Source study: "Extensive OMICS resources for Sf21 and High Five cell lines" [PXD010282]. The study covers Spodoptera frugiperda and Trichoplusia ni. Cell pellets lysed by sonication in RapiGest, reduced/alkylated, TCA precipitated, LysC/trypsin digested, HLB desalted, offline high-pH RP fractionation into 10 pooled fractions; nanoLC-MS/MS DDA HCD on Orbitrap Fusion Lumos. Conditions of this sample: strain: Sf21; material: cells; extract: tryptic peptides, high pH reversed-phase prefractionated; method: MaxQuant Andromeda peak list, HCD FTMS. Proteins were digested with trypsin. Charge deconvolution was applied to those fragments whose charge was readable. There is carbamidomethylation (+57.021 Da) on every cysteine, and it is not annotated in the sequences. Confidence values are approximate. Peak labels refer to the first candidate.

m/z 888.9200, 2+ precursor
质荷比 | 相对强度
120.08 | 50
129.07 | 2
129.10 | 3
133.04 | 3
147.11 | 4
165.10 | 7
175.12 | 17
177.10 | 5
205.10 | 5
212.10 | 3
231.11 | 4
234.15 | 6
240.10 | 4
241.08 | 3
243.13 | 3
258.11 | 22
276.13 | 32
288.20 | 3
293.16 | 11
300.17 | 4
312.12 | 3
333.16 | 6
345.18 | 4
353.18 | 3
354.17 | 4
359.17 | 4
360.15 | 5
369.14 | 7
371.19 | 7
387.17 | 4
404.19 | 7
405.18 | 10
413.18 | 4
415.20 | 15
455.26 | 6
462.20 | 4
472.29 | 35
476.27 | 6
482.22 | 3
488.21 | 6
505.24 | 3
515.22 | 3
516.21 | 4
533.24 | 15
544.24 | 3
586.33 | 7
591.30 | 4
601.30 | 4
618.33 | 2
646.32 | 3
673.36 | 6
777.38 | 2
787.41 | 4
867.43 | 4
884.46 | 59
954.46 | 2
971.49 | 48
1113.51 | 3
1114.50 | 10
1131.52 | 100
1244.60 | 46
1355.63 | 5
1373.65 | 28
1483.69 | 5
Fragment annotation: 175.12 (y1+ +R), 288.20 (y2+ +I), 472.29 (y4+ +PS), 586.33 (y5+ +N), 673.36 (y6+ +S), 787.41 (y7+ +N), 884.46 (y8+ +P), 971.49 (y9+ +S), 1131.52 (y10+ +C), 1244.60 (y11+ +I), 1373.65 (y12+ +E), 129.07 (b2+ +AG), 276.13 (b3+ +F), 404.19 (b4+ +Q), 533.24 (b5+ +E), 646.32 (b6+ +I), 455.26 (y4-NH3+), 867.43 (y8-NH3+), 954.46 (y9-NH3+), 1113.51 (y10-H2O+), 1114.50 (y10-NH3+), 1355.63 (y12-H2O+), 1483.69 (y13-H2O+), 387.17 (b4-NH3+), 515.22 (b5-H2O+), 516.21 (b5-NH3+), 505.24 (a5+), 618.33 (a6+), 177.10 (internal GF-CO), 205.10 (internal GF), 212.10 (internal PN), 240.10 (internal QE-H2O), 243.13 (internal EI), 258.11 (internal QE), 333.16 (internal GFQ), 353.18 (internal QEI-H2O), 371.19 (internal QEI), 405.18 (internal FQE), 413.18 (internal PNSN), 462.20 (internal GFQE), 120.08 (F immonium), 133.04 (C(cam) immonium)
Top hit: AGFQEICSPNSNPSIR (confidence 99%)
Modified residues: only the fixed ones | Monoisotopic mass: 1775.8261 Da | Error: -0.4 ppm | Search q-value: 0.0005 | Neutral mass: 1775.825 Da | Residues whose order the peaks leave open: A1-G2, P13-S14